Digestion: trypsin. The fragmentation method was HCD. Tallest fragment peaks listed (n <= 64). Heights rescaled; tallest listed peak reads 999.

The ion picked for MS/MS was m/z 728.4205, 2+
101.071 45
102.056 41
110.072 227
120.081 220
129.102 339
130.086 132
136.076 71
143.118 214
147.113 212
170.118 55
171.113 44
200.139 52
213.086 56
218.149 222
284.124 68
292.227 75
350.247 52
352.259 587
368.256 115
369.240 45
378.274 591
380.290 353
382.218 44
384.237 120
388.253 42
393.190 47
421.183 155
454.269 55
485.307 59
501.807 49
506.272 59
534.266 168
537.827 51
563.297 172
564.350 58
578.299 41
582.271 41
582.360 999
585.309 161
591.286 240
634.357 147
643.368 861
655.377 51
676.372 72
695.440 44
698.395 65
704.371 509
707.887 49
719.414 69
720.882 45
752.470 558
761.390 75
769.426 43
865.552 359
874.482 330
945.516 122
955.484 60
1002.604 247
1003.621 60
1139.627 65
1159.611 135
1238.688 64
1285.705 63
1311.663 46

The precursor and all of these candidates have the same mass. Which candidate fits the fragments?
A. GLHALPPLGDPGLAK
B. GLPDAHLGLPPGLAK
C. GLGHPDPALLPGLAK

Choose B, GLPDAHLGLPPGLAK. The b and y ion matches total 10 for A, 20 for B and 10 for C.

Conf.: 0.99
Annotation: immonium H 110.072; y1-H2O 129.102; y1-NH3 130.086; a2 143.118; y1 147.113; b2 171.113; y2-H2O 200.139; internal PD 213.086; y2 218.149; internal PDA 284.124; y4 388.253; internal PDAH 421.183; y5 485.307; y10++ 501.807; internal PDAHL 534.266; b12++ 563.297; y6 582.360; b6 591.286; y13-H2O++ 634.357; y13++ 643.368; b14++ 655.377; a7 676.372; y7 695.440; b7 704.371; prec-H2O++ 719.414; y8 752.470; b8 761.390; y9 865.552; b9 874.482; y10 1002.604; b13 1238.688; y13 1285.705